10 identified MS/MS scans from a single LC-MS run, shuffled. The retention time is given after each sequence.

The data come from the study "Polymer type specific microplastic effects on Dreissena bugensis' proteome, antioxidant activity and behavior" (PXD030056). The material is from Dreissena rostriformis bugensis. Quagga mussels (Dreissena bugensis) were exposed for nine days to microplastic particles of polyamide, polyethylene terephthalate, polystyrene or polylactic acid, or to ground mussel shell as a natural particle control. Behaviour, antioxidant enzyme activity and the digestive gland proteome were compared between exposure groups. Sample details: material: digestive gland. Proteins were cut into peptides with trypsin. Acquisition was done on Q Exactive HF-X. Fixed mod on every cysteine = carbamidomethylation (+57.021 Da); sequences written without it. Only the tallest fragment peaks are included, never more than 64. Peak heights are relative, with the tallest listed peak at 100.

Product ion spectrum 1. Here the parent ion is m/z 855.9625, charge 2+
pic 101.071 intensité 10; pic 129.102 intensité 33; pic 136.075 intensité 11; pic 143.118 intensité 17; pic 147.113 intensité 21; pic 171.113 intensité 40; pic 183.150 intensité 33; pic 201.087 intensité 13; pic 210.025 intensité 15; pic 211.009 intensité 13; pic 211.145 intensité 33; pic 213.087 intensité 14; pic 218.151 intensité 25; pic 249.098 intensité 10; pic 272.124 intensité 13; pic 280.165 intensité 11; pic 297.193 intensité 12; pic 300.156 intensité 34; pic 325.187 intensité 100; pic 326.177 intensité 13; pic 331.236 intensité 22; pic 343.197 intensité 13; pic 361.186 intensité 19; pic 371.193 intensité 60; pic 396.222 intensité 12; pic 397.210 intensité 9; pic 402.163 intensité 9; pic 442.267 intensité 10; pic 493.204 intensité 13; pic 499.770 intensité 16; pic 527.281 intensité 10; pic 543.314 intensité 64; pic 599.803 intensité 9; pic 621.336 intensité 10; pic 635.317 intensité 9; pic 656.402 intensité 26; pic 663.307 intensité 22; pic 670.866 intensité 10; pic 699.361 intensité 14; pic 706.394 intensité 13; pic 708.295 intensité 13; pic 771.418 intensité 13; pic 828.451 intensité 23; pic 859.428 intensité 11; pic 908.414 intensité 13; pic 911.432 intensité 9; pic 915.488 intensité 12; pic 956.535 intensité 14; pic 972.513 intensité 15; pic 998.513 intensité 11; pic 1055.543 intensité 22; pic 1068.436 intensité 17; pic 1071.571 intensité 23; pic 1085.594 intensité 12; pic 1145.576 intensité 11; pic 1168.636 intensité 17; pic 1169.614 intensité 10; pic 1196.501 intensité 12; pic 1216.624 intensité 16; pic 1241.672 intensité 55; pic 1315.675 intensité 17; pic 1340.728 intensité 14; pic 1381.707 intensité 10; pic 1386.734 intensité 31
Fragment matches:
mz,ion
129.102,y1-H2O
143.118,a2
147.113,y1
171.113,b2
183.150,int(IP-CO)
201.087,int(AE)
211.145,int(IP)
213.087,int(PD)
218.151,y2
272.124,int(AEA)
300.156,b3
331.236,y3
343.197,a4
371.193,b4
397.210,int(PDLA)
527.281,b6
543.314,y5
621.336,y12++
656.402,y6
670.866,y13++
706.394,y14++
771.418,y7
828.451,y8
956.535,y9
1055.543,b11
1071.571,y10
1168.636,b12
1241.672,y12
1340.728,y13
Likeliest peptide: VAEAVGIDKGDIPDLAK [secure]
Eluted at 84.2 min

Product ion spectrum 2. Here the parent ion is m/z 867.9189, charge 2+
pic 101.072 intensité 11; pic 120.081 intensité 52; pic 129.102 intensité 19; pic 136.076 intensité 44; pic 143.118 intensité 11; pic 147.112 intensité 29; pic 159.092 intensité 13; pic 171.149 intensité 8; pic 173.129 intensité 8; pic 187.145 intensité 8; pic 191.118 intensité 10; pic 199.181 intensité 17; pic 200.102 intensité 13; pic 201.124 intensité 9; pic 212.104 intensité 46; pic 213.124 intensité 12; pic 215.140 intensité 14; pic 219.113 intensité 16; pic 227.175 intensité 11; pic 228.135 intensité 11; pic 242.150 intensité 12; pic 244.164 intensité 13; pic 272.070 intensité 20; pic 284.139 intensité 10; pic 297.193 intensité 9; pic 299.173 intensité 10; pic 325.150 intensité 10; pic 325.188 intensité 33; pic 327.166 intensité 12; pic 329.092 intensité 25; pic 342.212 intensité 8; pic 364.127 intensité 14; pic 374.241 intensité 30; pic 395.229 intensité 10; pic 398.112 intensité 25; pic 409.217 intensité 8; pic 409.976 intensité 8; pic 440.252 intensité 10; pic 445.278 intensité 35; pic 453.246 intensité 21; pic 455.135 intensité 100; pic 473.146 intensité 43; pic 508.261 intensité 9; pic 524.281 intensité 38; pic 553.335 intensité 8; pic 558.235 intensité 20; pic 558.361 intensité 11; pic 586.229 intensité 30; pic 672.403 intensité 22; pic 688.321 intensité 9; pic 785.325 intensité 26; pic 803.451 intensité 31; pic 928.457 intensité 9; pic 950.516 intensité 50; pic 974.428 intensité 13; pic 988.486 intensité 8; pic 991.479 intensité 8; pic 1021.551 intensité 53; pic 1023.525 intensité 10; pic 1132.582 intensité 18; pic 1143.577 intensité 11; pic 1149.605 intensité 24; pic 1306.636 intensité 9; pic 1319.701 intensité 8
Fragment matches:
mz,ion
101.072,immonium Q
120.081,immonium F
129.102,y1-H2O
147.112,y1
191.118,int(AF-CO)
200.102,int(QA)
219.113,int(AF)
228.135,int(NI)
242.150,int(LQ)
272.070,b2
299.173,int(GLQ)
329.092,b3
374.241,y4
398.112,b4-H2O
445.278,y5
455.135,b5-H2O
473.146,b5
558.235,a6
558.361,y6
586.229,b6
672.403,y7
785.325,b8
803.451,y8
950.516,y9
1021.551,y10
1132.582,y11-NH3
1149.605,y11
1319.701,y13
Likeliest peptide: (pyro)-QCGSGLQAFMNIAGGIK [secure]
Eluted at 166.4 min

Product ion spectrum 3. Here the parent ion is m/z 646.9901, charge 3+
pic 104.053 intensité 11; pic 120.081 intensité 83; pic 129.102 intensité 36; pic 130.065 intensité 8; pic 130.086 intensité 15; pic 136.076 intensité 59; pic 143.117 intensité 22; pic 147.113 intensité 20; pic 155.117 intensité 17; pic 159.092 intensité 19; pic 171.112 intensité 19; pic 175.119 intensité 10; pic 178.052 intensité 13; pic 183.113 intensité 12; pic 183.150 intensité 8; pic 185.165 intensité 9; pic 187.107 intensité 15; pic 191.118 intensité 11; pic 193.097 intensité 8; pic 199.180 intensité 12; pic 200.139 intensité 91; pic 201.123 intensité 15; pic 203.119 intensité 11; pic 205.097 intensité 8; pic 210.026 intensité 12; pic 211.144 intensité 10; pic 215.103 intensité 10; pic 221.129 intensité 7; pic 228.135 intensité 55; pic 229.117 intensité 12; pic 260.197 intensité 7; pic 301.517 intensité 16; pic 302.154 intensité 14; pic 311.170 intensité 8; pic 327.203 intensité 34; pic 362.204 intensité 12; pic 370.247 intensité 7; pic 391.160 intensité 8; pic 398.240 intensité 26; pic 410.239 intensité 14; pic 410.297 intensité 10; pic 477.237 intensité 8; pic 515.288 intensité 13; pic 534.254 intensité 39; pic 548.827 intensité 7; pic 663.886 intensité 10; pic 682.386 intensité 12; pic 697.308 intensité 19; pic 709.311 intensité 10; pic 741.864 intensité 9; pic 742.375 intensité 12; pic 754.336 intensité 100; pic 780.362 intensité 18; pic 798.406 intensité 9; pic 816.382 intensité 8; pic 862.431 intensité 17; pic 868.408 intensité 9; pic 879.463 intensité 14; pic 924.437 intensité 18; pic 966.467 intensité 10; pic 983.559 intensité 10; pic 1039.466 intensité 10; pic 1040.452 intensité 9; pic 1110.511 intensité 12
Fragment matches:
mz,ion
120.081,immonium F
129.102,y1-H2O
130.086,y1-NH3
136.076,immonium Y
143.117,int(VA-CO)
147.113,y1
171.112,int(VA)
200.139,a2
205.097,int(GF)
228.135,b2
327.203,b3
362.204,y3
370.247,a4
391.160,int(GFAD)
398.240,b4
477.237,y4
534.254,y5
682.386,b8
697.308,y6
754.336,y7
924.437,y9
1039.466,y10
1110.511,y11
Likeliest peptide: NIVAVGAGFADGLGYGDNTK [secure]
Eluted at 116.2 min

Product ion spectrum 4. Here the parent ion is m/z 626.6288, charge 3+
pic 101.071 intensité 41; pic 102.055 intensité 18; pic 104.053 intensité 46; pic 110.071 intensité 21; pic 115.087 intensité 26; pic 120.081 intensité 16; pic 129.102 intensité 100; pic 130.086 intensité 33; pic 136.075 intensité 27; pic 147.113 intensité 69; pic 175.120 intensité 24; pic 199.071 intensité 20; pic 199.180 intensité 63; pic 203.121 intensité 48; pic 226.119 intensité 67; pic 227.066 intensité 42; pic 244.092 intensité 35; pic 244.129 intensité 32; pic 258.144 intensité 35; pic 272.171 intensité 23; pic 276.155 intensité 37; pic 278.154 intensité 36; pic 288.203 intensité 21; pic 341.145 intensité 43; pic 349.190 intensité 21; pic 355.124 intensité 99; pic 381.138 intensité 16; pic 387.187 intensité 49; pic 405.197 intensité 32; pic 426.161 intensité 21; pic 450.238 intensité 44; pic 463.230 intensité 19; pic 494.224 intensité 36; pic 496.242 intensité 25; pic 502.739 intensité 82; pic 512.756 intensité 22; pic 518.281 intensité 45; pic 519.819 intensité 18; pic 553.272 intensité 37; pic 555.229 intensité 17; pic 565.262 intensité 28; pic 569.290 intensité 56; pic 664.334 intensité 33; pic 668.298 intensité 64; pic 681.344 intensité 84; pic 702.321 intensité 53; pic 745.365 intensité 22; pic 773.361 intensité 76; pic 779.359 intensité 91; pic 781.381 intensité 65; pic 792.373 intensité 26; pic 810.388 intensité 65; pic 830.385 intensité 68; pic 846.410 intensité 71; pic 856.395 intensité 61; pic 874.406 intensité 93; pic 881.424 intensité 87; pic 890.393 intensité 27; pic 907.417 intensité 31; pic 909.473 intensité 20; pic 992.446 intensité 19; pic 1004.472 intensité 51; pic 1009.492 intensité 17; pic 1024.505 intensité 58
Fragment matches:
mz,ion
101.071,immonium Q
102.055,immonium E
104.053,immonium M
129.102,y1-H2O
130.086,y1-NH3
147.113,y1
203.121,a2
278.154,y2
341.145,int(PQD)
349.190,y3
387.187,b7++
450.238,y4
494.224,y9-NH3++
502.739,y9++
565.262,y5
664.334,y6
702.321,b6
745.365,a7
773.361,b7
779.359,y7
846.410,a8
856.395,b8-H2O
874.406,b8
890.393,y8-NH3
907.417,y8
1004.472,y9
Likeliest peptide: MVERGEATPQDVDTAMK [secure]
Probable co-eluting peptide: EDQAEYLEEK [z=2] - y2 276.155, y3 405.197, y4 518.281, y5 681.344, y6 810.388, y7 881.424
Eluted at 55.7 min

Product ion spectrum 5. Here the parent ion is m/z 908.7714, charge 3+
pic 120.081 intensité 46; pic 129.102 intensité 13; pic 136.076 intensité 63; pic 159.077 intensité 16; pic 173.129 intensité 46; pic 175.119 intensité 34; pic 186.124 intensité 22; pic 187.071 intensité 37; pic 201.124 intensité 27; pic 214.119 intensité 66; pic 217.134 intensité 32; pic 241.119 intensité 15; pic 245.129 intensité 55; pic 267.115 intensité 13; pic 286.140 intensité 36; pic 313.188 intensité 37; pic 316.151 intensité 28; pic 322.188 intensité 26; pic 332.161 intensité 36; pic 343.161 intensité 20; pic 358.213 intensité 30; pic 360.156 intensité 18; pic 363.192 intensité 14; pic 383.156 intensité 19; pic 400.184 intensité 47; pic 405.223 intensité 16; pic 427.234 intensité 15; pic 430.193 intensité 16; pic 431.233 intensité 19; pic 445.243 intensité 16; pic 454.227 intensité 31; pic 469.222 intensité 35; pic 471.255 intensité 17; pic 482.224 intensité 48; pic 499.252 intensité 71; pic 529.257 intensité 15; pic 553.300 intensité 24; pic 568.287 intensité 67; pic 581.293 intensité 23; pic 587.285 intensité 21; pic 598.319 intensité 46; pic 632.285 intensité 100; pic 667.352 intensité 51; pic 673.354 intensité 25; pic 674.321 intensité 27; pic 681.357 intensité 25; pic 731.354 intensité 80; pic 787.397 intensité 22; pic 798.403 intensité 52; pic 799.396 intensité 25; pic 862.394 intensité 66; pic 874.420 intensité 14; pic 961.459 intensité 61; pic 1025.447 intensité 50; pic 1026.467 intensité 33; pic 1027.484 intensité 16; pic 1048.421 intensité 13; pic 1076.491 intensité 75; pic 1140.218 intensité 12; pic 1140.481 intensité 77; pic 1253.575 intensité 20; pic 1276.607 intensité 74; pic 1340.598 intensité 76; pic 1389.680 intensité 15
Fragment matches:
mz,ion
120.081,immonium F
136.076,immonium Y
159.077,a2
173.129,int(SI-CO)
175.119,y1
186.124,int(VN-CO)
187.071,b2
201.124,int(SI)
214.119,int(VN)
217.134,int(PF-CO)
245.129,int(PF)
286.140,b3
313.188,int(VNV)
316.151,int(SLD)
322.188,y2
343.161,int(EVN)
358.213,int(PFI)
360.156,int(DPF)
383.156,b4-NH3
400.184,b4
405.223,y3-CH4SO
430.193,int(SIND)
445.243,int(PFIS)
469.222,y3
471.255,a5
482.224,b5-NH3
499.252,b5
568.287,y4-CH4SO
581.293,b6-NH3
598.319,b6
632.285,y4
667.352,y5-CH4SO
673.354,int(PFISLD)
731.354,y5
862.394,y6
961.459,y7-CH4SO
1025.447,y7
1076.491,y8-CH4SO
1140.481,y8
1253.575,y9
1276.607,y10-CH4SO
1340.598,y10
1389.680,y11-CH4SO
Likeliest peptide: GEVNVVSINDPFISLDYMVYM(ox)FR [secure]
Eluted at 181.2 min

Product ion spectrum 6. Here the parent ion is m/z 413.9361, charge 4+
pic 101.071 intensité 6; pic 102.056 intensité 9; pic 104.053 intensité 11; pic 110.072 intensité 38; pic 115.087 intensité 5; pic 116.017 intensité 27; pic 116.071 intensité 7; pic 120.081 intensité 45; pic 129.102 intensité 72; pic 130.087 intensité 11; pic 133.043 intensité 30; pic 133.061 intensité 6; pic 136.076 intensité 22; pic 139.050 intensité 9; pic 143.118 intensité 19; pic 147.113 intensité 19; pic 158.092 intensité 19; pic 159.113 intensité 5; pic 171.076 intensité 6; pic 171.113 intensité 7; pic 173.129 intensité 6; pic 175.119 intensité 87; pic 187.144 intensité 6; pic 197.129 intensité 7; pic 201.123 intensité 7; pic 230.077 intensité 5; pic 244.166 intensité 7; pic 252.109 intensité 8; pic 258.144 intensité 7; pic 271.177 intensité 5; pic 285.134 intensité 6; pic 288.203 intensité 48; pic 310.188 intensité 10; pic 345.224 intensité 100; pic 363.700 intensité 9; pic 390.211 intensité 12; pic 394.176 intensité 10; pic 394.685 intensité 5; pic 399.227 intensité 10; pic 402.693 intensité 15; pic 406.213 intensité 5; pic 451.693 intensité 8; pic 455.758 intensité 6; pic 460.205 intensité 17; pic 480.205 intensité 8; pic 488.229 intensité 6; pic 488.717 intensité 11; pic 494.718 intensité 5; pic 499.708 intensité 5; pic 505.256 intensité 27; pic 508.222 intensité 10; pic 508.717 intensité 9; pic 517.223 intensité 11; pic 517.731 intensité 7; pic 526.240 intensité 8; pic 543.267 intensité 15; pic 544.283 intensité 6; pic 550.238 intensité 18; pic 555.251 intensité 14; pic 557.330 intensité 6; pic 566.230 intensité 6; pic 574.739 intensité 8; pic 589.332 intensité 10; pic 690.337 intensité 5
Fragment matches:
mz,ion
110.072,immonium H
120.081,immonium F
133.043,immonium C(cam)
136.076,immonium Y
143.118,int(GL-CO)
158.092,y1-NH3
171.113,int(GL)
175.119,y1
230.077,int(ND)
252.109,int(NH)
271.177,y2-NH3
285.134,int(HF)
288.203,y2
345.224,y3
394.176,b6-NH3++
402.693,b6++
406.213,b3
451.693,b7-NH3++
460.205,b7++
480.205,b8-NH3++
488.229,y4-NH3
488.717,b8++
505.256,y4
508.222,b9-H2O++
508.717,b9-NH3++
517.223,b9++
526.240,b4-NH3
543.267,b4
566.230,b10-NH3++
574.739,b10++
690.337,b5
Likeliest peptide: KYNHFNDGGDCGLR [secure]
Eluted at 36.9 min

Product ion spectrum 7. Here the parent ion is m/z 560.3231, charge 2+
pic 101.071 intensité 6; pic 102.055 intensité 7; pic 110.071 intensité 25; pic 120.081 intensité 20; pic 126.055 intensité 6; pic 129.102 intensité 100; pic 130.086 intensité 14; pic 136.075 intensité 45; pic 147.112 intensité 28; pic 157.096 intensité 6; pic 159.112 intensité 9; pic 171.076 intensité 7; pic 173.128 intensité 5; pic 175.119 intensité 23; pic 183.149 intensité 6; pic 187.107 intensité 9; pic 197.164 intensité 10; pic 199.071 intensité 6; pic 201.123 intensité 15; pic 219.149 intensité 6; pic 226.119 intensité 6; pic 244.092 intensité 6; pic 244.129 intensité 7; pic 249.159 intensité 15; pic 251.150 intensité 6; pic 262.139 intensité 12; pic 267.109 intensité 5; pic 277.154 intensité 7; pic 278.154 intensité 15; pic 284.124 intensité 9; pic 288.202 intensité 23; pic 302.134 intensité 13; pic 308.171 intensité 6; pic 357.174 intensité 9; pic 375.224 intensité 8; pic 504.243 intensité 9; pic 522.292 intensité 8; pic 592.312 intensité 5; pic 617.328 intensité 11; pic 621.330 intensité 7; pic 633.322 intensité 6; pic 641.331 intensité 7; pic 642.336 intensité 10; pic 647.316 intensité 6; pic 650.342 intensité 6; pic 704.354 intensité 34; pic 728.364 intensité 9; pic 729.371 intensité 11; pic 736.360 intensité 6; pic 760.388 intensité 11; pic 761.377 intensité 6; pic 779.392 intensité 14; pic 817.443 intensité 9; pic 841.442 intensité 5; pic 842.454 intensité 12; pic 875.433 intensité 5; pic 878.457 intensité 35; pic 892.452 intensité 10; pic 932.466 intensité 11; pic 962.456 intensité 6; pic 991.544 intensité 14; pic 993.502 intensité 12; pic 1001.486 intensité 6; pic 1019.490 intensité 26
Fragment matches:
mz,ion
101.071,immonium Q
102.055,immonium E
120.081,immonium F
129.102,y1-H2O
130.086,y1-NH3
147.112,y1
244.129,y2-H2O
262.139,y2
357.174,int(VEQ)
375.224,y3
504.243,int(VEQF)
522.292,y4
633.322,y5-NH3
650.342,y5
761.377,y6-H2O
779.392,y6
878.457,y7
991.544,y8
Likeliest peptide: KIVEQFLDK [secure]
Probable co-eluting peptide: KTGVDLFEGR [z=2] - y1 175.119, y5 621.330, y6 736.360, y8 892.452, y9 993.502
Eluted at 62.1 min

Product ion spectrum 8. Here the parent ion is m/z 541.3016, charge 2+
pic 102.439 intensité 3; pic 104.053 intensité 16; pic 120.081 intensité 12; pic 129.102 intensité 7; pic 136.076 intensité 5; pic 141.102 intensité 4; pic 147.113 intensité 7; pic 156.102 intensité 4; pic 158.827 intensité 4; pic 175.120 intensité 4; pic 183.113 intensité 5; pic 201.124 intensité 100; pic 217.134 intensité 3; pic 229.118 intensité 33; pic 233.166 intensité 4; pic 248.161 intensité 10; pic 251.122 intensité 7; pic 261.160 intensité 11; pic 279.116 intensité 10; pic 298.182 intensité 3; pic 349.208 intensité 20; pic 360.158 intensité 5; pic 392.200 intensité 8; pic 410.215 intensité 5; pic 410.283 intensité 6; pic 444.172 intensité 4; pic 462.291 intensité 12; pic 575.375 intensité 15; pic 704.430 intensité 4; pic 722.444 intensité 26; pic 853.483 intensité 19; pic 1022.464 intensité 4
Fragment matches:
mz,ion
104.053,immonium M
120.081,immonium F
129.102,y1-H2O
147.113,y1
201.124,a2
229.118,b2
233.166,int(FL-CO)
248.161,y2
251.122,int(MF-CO)
261.160,int(FL)
279.116,int(MF)
349.208,y3
360.158,b3
392.200,int(LMF)
462.291,y4
575.375,y5
704.430,y6-H2O
722.444,y6
853.483,y7
Likeliest peptide: DLMFLLTTK [secure]
Eluted at 140.5 min

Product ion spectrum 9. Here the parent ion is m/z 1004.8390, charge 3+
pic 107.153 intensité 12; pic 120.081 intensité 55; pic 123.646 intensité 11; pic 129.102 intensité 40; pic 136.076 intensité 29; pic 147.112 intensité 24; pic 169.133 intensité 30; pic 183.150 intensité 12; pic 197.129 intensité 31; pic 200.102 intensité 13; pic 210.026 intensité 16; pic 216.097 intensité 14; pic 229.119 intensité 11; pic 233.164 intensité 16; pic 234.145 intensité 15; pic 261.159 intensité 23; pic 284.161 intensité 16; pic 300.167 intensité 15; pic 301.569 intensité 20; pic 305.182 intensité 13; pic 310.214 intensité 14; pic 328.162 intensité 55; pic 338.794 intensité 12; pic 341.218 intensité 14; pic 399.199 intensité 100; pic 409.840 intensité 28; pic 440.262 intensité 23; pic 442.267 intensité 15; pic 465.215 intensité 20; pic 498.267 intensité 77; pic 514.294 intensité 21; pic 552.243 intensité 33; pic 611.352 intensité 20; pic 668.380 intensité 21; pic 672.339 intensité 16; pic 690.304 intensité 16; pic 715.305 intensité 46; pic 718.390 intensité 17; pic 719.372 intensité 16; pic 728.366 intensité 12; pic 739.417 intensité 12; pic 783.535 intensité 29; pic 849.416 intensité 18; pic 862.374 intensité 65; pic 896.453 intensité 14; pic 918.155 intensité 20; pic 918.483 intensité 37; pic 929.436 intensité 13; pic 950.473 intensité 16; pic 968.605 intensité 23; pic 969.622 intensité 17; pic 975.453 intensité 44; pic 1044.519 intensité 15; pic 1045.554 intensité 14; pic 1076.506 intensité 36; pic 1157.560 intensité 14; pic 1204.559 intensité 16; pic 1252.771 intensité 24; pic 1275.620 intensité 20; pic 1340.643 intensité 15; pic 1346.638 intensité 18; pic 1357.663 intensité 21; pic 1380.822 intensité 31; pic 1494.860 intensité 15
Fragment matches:
mz,ion
120.081,immonium F
129.102,y1-H2O
136.076,immonium Y
147.112,y1
234.145,y2
284.161,int(SPV)
305.182,y3
310.214,int(PVI)
465.215,y4
552.243,y5
715.305,y6
862.374,y7
896.453,b16-NH3++
975.453,y8
1076.506,y9
1157.560,b9
1204.559,y10
1340.643,b11-NH3
1346.638,y12
1357.663,b11
Likeliest peptide: LKYDVFEDFLSPVIAAQTLFYSCASK [secure]
Eluted at 181.4 min

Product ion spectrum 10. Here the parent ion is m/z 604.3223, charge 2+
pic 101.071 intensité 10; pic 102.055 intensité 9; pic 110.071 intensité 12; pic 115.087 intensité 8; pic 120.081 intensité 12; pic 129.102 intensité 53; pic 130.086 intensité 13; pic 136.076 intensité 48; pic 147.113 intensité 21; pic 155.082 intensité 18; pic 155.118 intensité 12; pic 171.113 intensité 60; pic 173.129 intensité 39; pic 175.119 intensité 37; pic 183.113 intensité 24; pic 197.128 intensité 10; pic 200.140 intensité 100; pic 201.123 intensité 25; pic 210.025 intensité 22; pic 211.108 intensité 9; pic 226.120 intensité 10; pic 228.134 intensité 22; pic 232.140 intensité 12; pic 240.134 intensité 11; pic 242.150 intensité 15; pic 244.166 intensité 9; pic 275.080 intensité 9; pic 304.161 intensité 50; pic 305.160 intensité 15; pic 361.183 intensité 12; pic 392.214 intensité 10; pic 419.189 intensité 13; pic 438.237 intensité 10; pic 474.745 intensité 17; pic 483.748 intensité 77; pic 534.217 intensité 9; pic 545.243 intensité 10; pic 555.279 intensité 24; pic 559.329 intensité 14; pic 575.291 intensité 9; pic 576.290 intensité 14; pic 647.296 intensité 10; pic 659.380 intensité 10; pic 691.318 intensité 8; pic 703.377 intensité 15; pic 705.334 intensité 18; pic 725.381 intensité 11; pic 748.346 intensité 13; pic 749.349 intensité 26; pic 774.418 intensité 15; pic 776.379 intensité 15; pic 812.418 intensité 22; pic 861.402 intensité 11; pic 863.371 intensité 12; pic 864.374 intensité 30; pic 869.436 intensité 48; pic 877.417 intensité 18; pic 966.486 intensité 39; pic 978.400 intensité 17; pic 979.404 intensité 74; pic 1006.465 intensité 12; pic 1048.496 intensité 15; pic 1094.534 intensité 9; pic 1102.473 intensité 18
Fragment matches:
mz,ion
129.102,y1-H2O
130.086,y1-NH3
136.076,immonium Y
147.113,y1
171.113,b2
200.140,y2-H2O
201.123,y2-NH3
226.120,int(GAP)
242.150,b3
392.214,y4
474.745,y10-H2O++
483.748,y10++
555.279,y5
725.381,y7
812.418,y8
869.436,y9
966.486,y10
Likeliest peptide: LGAPGSGIYSSAK [secure]
Probable co-eluting peptide: NLDDTIDDER [z=2] - y1 175.119, b2 228.134, y2 304.161, y3 419.189, y4 534.217, y5 647.296, y6 748.346, y7 863.371, y8 978.400
Eluted at 60.4 min